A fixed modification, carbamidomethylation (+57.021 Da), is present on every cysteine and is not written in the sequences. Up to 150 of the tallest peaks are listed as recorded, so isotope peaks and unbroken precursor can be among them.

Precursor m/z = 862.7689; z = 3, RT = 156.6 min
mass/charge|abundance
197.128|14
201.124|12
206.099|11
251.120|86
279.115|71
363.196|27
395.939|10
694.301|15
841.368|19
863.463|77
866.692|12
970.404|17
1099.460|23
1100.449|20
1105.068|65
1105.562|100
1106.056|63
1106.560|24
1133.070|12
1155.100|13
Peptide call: MFVPVLRPVFTTVEEFSEDSTR
Assignment confidence: 90%
Also possible: none found
Monoisotopic mass: 2585.2836 Da; Error: +0.5 ppm; Bonds covered: 7 of 21; Neutral mass: 2585.285 Da; Peptide ends: one end was not made by the enzyme
Peak annotations:
197.128: internal-VP
201.124: internal-TV
251.120: a2
279.115: b2
363.196: y3
694.301: y6
841.368: y7
970.404: y8
1099.460: y9
1105.068: y19^2
1105.562: y19^2 M+1
1106.056: y19^2 M+2
1106.560: y19^2 M+3

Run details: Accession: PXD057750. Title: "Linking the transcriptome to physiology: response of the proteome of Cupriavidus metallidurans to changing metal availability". Species of origin: Cupriavidus metallidurans CH34. Experimental condition: medium: Tris-buffered mineral salt medium with sodium gluconate. The digesting enzyme was trypsin. Data were collected with HCD fragmentation on Orbitrap Exploris 480.